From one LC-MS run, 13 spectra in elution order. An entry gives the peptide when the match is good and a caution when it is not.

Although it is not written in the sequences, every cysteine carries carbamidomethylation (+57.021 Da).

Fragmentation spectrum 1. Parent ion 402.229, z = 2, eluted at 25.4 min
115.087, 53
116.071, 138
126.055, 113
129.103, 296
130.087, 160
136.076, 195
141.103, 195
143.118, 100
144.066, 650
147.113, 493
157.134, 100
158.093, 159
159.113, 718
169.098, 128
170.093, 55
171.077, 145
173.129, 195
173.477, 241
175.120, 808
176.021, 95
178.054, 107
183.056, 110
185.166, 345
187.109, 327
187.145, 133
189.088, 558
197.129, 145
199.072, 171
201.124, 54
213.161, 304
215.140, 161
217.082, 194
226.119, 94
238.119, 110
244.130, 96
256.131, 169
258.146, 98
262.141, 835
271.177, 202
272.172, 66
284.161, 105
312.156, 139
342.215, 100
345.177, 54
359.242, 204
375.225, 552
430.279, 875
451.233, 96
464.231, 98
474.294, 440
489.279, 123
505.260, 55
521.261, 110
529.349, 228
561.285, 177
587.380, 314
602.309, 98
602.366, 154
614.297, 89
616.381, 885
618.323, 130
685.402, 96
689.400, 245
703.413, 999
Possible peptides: {"DTLVLDK": "90%"}
Peak assignments: 129.103 y1-H2O, 130.087 y1-NH3, 147.113 y1, 189.088 a2, 199.072 b2-H2O, 217.082 b2, 244.130 y2-H2O, 262.141 y2, 312.156 b3-H2O, 375.225 y3, 474.294 y4, 587.380 y5

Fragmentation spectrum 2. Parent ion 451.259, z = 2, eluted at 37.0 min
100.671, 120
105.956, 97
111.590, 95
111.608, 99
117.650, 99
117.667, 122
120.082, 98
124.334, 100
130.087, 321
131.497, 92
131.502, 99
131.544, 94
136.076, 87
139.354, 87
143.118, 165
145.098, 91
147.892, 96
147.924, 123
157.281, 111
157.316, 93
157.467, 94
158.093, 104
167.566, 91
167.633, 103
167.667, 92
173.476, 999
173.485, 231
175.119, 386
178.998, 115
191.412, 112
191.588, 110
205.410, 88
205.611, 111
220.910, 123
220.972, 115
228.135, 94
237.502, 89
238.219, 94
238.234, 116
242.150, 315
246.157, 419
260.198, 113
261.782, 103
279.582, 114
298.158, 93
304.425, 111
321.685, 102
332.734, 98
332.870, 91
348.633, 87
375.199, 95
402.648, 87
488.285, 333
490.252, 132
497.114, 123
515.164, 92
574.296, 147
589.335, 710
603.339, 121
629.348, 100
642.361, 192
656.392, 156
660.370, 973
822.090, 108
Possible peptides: {"AGLATLEAR": "98%"}
Peak assignments: 158.093 y1-NH3, 175.119 y1, 242.150 b3, 246.157 y2, 321.685 y6-H2O^2, 375.199 y3, 488.285 y4, 589.335 y5, 642.361 y6-H2O, 660.370 y6

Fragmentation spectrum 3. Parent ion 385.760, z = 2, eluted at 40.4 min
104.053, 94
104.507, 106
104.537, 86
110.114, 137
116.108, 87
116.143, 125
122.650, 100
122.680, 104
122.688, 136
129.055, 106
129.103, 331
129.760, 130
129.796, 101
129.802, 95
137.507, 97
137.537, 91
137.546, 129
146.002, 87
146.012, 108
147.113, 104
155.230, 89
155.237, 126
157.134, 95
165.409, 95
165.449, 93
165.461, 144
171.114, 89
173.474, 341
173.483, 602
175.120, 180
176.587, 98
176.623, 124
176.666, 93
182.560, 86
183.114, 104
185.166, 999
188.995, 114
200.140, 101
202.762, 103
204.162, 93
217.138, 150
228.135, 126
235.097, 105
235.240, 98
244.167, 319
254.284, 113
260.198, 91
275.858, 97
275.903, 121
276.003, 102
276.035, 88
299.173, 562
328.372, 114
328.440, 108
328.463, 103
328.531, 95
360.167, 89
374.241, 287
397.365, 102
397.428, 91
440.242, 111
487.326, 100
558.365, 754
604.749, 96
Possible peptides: {"LVAINIK": "85%", "none of these": "15%"}
Peak assignments: 129.103 y1-H2O, 147.113 y1, 185.166 a2, 244.167 y4^2, 260.198 y2, 299.173 internal AIN, 374.241 y3, 487.326 y4, 558.365 y5

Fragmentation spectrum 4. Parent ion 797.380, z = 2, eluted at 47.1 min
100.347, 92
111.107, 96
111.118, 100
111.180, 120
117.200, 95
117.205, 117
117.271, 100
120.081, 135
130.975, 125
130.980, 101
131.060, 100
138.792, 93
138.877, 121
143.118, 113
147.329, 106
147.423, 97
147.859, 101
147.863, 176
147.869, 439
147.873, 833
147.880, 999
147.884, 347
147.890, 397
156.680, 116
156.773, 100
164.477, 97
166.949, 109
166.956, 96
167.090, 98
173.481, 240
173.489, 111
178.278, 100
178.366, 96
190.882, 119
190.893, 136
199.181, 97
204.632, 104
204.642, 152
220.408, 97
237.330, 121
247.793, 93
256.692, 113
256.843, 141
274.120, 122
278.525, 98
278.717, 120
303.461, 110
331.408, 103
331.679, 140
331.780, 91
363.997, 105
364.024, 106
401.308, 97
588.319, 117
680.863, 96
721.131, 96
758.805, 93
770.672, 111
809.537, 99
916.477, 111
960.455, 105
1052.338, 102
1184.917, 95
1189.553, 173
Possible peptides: {"GSFITQEDQPCLAK": "55%", "none of these": "45%"}
Peak assignments: 120.081 imm(F), 274.120 b3-H2O, 588.319 y5, 960.455 y8, 1189.553 y10

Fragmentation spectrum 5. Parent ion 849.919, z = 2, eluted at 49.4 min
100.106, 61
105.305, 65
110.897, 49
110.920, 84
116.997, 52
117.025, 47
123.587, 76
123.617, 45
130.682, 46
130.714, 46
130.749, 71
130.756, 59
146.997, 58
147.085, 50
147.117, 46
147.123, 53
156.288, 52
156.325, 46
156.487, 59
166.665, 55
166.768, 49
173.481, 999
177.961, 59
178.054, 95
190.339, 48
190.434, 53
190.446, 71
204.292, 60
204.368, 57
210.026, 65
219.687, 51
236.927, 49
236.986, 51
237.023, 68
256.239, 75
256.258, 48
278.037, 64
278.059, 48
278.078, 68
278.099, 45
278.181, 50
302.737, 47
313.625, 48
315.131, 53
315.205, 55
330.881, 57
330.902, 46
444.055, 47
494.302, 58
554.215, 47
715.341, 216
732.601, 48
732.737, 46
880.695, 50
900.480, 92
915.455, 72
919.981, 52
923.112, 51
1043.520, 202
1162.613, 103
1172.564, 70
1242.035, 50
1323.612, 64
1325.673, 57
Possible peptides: {"GQEVLEGASLPEAGADR": "85%", "none of these": "15%"}
Peak assignments: 315.131 b3, 715.341 y7, 915.455 y9, 1043.520 y11, 1172.564 y12

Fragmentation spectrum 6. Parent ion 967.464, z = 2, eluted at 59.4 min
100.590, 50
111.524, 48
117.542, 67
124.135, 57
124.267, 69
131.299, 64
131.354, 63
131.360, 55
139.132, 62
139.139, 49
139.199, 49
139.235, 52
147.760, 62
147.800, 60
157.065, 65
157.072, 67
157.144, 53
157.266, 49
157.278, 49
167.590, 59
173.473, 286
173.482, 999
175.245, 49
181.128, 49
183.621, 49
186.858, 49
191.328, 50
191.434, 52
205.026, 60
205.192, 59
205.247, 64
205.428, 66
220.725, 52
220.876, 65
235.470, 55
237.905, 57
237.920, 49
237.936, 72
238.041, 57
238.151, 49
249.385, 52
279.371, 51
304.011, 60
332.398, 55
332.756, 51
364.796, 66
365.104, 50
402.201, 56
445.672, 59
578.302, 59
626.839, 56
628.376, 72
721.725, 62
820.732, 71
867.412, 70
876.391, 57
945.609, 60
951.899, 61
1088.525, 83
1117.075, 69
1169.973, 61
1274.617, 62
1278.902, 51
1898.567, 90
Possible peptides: not identified

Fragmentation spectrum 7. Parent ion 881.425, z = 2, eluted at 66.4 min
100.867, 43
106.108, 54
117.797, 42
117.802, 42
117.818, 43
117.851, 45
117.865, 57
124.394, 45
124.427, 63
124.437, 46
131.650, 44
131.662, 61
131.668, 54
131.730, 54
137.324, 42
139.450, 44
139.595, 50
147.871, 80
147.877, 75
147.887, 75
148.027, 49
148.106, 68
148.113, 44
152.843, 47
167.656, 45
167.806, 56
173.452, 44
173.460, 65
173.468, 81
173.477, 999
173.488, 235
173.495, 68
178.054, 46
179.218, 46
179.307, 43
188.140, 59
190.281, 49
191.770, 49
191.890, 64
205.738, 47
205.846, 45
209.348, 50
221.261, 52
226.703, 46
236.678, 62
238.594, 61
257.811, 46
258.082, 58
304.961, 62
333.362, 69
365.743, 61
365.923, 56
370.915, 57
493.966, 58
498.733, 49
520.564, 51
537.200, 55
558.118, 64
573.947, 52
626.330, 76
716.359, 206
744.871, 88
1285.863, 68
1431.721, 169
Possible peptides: unidentified

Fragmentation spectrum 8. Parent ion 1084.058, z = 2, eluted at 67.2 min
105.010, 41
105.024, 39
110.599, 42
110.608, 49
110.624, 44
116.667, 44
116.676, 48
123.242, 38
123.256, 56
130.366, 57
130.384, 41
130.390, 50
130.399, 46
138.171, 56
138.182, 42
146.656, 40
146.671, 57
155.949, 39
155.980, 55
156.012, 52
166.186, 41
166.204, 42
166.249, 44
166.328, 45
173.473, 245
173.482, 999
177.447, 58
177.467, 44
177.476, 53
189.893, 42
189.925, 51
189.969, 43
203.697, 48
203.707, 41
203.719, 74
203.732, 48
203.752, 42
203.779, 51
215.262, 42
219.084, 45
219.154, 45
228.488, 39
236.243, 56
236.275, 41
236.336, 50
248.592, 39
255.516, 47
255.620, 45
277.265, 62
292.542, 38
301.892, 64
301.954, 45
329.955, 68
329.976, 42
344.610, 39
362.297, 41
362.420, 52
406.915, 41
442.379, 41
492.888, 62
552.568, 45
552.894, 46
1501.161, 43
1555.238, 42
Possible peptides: no reliable match

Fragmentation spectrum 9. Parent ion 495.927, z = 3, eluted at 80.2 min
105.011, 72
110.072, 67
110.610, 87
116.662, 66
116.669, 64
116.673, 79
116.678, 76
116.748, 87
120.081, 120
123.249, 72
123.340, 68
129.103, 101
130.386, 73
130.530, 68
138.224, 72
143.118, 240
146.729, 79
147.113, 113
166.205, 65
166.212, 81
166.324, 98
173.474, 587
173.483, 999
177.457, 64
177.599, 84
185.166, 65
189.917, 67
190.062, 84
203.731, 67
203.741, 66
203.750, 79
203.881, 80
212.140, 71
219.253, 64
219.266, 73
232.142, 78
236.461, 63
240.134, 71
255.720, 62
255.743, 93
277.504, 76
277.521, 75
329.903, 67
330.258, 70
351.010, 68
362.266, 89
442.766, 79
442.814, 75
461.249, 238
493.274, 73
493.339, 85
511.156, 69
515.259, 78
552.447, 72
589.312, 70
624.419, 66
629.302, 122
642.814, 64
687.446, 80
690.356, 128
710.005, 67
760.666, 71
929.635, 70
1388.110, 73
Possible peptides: not identified

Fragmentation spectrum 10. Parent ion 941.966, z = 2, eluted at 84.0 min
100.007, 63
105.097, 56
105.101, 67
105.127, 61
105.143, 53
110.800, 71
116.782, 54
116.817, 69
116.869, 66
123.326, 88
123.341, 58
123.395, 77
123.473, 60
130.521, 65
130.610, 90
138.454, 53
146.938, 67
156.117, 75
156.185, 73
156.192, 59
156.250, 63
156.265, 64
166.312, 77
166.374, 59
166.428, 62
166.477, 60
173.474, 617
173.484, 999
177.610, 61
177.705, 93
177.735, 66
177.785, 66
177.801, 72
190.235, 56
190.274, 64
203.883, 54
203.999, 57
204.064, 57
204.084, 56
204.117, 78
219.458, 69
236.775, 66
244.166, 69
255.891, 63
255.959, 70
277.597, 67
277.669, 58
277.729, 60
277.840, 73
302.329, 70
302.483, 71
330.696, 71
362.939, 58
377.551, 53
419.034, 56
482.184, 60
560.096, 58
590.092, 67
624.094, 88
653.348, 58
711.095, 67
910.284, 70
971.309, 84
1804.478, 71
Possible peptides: no peptide assigned

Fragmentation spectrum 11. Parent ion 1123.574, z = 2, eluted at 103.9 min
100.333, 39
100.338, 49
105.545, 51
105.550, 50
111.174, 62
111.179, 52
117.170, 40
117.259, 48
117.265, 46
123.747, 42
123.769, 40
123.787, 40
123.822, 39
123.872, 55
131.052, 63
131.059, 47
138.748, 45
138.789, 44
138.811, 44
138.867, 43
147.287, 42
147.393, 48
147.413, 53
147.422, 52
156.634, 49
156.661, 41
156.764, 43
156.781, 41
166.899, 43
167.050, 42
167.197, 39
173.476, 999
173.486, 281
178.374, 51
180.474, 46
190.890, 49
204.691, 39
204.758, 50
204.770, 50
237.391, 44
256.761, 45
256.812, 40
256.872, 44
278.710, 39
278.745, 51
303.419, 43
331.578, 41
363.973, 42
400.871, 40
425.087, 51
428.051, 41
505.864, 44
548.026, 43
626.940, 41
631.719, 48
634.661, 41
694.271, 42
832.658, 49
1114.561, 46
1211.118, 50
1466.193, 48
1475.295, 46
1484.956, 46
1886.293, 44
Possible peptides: none found

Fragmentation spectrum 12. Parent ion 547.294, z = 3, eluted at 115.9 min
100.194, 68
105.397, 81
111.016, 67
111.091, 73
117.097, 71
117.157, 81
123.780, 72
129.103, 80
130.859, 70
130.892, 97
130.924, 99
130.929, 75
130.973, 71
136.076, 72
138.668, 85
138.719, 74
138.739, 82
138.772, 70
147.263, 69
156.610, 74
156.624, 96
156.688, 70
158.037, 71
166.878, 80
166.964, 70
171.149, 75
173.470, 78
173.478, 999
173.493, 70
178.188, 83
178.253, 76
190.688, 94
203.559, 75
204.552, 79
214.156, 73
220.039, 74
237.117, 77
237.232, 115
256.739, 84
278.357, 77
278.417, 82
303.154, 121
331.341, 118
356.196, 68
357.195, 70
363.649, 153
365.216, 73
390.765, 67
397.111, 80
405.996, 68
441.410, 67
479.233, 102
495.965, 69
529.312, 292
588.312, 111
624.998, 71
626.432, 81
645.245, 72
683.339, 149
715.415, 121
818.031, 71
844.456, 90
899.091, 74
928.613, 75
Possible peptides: unidentified

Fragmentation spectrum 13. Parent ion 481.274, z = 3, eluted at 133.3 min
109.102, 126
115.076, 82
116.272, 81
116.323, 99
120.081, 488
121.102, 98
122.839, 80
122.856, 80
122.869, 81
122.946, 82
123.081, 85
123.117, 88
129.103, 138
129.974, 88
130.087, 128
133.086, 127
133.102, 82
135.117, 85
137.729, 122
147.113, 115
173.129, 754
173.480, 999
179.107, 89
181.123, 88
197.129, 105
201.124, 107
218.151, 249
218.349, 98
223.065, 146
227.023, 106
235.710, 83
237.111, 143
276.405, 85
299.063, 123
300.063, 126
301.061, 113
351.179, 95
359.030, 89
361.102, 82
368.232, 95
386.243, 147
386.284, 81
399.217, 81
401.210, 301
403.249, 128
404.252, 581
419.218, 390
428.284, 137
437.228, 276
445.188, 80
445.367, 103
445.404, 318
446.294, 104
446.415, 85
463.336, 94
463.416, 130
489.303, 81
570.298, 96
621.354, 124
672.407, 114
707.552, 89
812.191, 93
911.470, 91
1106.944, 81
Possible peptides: no peptide assigned

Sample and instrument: Sample species: Nitratidesulfovibrio vulgaris str. Hildenborough. Sample conditions: strain: Hildenborough DSM 644; material: whole cell pellet; treatment: no sulfamethoxazole; dose: 0 µM; medium: hydrogen, acetate, sulfate; time: day 31, late stationary phase; extract: tryptic digest of crude extract. Digestion was done with trypsin. Instrument: Orbitrap Fusion (fragmentation by HCD).